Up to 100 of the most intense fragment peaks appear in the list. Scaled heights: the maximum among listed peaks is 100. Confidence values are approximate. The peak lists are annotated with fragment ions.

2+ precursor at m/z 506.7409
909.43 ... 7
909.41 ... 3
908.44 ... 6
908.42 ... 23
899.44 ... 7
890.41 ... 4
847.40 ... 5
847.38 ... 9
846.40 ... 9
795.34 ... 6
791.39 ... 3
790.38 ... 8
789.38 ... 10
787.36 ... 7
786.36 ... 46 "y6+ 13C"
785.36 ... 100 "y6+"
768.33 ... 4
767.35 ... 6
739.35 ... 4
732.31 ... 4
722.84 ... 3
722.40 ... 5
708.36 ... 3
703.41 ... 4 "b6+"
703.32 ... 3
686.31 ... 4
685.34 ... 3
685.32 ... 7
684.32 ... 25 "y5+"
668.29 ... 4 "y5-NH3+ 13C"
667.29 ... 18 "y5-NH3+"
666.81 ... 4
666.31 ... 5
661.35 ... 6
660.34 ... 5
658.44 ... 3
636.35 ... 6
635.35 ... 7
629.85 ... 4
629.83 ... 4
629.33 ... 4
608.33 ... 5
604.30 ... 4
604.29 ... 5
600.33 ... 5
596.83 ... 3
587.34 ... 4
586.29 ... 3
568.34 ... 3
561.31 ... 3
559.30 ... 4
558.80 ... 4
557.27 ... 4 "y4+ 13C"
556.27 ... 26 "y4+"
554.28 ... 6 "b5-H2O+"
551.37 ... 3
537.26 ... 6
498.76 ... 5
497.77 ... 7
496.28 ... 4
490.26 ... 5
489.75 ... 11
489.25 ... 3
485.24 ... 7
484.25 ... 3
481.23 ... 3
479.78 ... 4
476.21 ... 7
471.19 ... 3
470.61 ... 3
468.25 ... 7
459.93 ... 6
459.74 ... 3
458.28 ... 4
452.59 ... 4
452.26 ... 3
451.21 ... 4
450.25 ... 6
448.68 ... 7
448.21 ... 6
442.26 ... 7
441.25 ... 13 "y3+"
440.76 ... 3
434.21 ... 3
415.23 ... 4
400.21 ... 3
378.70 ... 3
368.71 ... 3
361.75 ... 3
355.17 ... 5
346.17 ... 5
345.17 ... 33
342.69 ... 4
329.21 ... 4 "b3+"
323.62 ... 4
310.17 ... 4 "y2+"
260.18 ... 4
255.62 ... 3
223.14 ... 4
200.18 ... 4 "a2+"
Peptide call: NLTQDMKY
Certainty: 99%
Not ruled out: none found
Calculated mass: 1011.4695 Da
Error: -2.3 ppm
Cleavages seen: 5 of 7
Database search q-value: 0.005
Protein: Glutathione S-transferase LANCL1 (LANCL1, O43813)
Residues: 337-344
Species: Homo sapiens

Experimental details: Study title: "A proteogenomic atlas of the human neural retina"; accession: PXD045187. The sample material stems from Homo sapiens. Retina homogenised, reduced/alkylated, in-solution digestion with trypsin, chymotrypsin or LysC+AspN; Evosep One C18 (30 samples/day), timsTOF Pro 2, positive mode dda-PASEF. Recorded for this sample: material: neural retina; clinical group: healthy (no visual impairment). Protein digestion was performed with chymotrypsin. The data come from timsTOF Pro 2. MS2 resolution: low (0.5 m/z tolerance).